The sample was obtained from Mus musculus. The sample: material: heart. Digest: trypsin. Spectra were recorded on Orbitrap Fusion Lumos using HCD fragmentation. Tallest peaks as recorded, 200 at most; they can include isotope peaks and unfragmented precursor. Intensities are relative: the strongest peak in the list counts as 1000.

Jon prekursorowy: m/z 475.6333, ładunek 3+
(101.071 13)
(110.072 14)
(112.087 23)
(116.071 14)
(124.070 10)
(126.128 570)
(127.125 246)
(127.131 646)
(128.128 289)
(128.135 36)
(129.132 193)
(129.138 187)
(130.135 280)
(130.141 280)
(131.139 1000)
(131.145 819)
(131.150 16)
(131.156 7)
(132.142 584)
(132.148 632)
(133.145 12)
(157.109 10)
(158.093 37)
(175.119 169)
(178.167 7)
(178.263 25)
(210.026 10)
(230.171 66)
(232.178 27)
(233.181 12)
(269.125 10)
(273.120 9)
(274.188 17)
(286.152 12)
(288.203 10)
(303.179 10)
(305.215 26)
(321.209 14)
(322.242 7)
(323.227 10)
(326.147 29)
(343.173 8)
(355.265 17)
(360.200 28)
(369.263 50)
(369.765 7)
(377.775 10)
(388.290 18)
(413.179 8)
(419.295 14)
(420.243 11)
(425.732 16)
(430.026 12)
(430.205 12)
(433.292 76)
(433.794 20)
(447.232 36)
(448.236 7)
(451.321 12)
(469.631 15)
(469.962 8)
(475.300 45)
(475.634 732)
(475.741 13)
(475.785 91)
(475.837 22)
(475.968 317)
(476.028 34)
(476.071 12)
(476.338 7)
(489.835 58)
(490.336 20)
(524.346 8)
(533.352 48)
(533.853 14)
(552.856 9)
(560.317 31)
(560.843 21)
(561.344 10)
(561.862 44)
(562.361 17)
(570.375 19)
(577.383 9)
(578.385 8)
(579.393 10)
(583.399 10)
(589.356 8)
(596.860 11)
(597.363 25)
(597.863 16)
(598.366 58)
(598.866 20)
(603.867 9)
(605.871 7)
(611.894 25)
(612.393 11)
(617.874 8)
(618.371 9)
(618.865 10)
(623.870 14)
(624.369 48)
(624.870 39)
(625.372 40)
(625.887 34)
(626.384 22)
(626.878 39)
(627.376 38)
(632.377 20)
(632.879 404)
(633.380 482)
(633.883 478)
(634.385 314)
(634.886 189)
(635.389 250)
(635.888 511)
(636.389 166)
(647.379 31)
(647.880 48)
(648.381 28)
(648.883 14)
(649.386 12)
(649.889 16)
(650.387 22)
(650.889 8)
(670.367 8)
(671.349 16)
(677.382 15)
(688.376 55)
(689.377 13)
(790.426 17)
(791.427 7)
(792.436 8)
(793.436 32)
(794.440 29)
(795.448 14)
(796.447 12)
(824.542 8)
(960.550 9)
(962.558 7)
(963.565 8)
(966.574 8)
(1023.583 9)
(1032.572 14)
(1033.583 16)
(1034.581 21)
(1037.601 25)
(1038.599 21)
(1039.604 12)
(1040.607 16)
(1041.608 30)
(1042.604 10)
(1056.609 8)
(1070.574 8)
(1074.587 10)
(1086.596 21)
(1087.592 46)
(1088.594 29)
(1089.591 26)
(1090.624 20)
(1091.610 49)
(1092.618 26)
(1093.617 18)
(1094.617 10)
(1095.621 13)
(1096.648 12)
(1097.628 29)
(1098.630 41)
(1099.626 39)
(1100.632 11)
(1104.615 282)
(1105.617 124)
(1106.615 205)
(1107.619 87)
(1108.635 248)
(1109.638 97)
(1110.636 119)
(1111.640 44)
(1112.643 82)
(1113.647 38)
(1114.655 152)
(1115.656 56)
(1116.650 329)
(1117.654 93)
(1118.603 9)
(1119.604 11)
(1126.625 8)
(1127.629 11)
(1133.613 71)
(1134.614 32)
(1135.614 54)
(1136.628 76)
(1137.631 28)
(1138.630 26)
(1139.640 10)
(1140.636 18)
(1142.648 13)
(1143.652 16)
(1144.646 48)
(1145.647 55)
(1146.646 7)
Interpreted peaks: 175.119 (y1), 303.179 (y2), 360.200 (y3), 447.232 (y4), 560.317 (y5), 688.376 (y6), 369.263 (b1(2+)), 433.292 (b2(2+)), 489.835 (b3(2+)), 533.352 (b4(2+)), 561.862 (b5(2+)), 625.887 (b6(2+)), 157.109 (y1-18), 158.093 (y1-17), 286.152 (y2-17), 343.173 (y3-17), 430.205 (y4-17), 670.367 (y6-18), 671.349 (y6-17), 524.346 (b4-18(2+)), 552.856 (b5-18(2+)), 469.631 (precursor-18(3+)), 475.634 (precursor(3+)), 101.071 (Q immonium), 112.087 (R-17 immonium), 305.215 (intact tag), 126.128 (reporter), 127.125 (reporter), 127.131 (reporter), 128.128 (reporter), 128.135 (reporter), 129.132 (reporter), 129.138 (reporter), 130.135 (reporter), 130.141 (reporter), 131.139 (reporter), 131.145 (reporter), 131.150 (reporter), 132.142 (reporter), 132.148 (reporter), 133.145 (reporter), 369.765 (b1(2+) isotope), 433.794 (b2(2+) isotope), 448.236 (y4 isotope), 469.962 (precursor-18(3+) isotope), 490.336 (b3(2+) isotope), 533.853 (b4(2+) isotope), 562.361 (b5(2+) isotope), 626.384 (b6(2+) isotope), 689.377 (y6 isotope)
Top candidate: [+304.2071]-K[+304.2071]QLSGQR
Confidence: 90%
Modifications: a TMTpro tag on the N-terminus and a TMTpro tag on K1 | Matched intensity: 49% | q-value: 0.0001 | Protein match: Four and a half LIM domains protein 2 (Fhl2, O70433) | Organism: Mus musculus | Order not shown by the fragments: none